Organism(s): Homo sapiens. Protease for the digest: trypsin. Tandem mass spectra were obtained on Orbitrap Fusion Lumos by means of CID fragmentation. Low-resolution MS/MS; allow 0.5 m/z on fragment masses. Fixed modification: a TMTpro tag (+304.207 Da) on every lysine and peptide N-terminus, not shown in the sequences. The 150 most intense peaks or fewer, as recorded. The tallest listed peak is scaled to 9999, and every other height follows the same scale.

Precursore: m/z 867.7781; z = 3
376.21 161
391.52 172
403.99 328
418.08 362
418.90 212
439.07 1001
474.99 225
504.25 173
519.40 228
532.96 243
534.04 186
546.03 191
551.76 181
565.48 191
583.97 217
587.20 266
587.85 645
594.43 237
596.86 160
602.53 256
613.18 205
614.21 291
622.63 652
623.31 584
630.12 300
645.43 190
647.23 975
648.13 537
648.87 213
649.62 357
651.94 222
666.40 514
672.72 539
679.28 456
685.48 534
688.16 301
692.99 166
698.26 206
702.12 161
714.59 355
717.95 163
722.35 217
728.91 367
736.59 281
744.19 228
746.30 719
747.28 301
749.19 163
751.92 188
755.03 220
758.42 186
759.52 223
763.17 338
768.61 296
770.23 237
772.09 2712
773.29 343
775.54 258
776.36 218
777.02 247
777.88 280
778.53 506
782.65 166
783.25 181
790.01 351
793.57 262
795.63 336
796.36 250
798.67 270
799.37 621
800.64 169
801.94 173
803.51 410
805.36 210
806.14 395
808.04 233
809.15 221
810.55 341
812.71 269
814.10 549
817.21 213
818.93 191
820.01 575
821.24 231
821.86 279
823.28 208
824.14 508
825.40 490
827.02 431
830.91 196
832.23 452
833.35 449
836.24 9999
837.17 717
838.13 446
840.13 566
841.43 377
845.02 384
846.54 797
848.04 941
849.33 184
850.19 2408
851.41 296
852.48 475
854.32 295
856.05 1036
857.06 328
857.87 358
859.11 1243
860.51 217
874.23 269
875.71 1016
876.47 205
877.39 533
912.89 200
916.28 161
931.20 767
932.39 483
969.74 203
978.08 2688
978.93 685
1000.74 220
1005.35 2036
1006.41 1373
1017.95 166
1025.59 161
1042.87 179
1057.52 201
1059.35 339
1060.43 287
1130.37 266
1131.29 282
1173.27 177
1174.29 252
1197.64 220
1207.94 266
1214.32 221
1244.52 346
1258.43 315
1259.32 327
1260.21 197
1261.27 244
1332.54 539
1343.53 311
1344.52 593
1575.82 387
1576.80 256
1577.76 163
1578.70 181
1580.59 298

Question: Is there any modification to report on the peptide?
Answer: No, nothing to report.

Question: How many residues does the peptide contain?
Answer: It has 22 residues.

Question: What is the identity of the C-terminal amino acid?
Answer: Arginine, symbol R.

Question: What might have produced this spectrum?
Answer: TASDVVQPAAVQAQGQVNDENR
Posterior probability: 99%

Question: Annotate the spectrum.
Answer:
m/z 418.08: y3+
m/z 439.07: b6++
m/z 647.23: y5+
m/z 648.13: y5+ M+1
m/z 746.30: y6+
m/z 747.28: y6+ M+1
m/z 772.09: b13++
m/z 836.24: b14++
m/z 874.23: y7+
m/z 877.39: b6+
m/z 978.08: b17++
m/z 1005.35: b7+
m/z 1006.41: b7+ M+1
m/z 1059.35: y9+
m/z 1060.43: y9+ M+1
m/z 1130.37: y10+
m/z 1244.52: b10+
m/z 1258.43: y11+

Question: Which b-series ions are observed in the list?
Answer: b6, b7, b10, b13, b14 and b17.

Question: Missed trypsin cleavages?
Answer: None.

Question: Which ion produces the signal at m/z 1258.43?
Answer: You are looking at y11+ at m/z 1258.43, which corresponds to the last 11 residues (QAQGQVNDENR), charge 1+.